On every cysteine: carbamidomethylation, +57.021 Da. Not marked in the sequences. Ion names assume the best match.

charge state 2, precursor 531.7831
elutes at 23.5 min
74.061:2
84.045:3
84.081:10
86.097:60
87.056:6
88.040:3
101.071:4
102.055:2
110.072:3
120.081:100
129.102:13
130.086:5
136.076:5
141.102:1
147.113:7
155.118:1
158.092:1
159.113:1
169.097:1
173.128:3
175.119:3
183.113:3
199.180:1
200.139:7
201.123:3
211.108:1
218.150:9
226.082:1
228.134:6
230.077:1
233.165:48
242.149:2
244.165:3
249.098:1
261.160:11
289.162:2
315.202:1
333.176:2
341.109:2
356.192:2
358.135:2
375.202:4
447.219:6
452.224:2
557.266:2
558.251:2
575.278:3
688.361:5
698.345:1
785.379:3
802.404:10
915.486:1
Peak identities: imm(Q-NH3) at 84.045; imm(K-NH3) at 84.081; imm(L/I) at 86.097; imm(N) at 87.056; imm(D) at 88.040; imm(Q) at 101.071; imm(F) at 120.081; y1-H2O at 129.102; y1-NH3 at 130.086; y1 at 147.113; y2-H2O at 200.139; y2-NH3 at 201.123; y2 at 218.150; int LN at 228.134; int ND at 230.077; a2 at 233.165; int LQ at 242.149; b2 at 261.160; y3 at 333.176; int NLQ at 356.192; int QND at 358.135; b3 at 375.202; y4 at 447.219; y5-H2O at 557.266; y5-NH3 at 558.251; y5 at 575.278; y6 at 688.361; y7-NH3 at 785.379; y7 at 802.404; y8 at 915.486
Ranked matches: {"FLNLQNDAK": "99%"}
PTMs: none | Molecular formula: C47H75N13O15 | Calculated mass: 1061.5506 Da | Intensity explained: 89% | Backbone bonds with an ion: 8 of 8 | Protein: V10 pilin (VSAL_I1141, B6EJ95) | Protein positions: 30-38 | Protein's organism: Aliivibrio salmonicida

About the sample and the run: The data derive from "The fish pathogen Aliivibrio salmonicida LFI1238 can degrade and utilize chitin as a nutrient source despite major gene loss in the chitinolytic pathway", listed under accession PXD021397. Sample organism: Aliivibrio salmonicida LFI1238. The sample: strain: LFI1238; medium: minimal medium with 1% beta-chitin as sole carbon source; time: mid-exponential phase. Proteolysis: trypsin. Instrument: Q Exactive (fragmentation by HCD).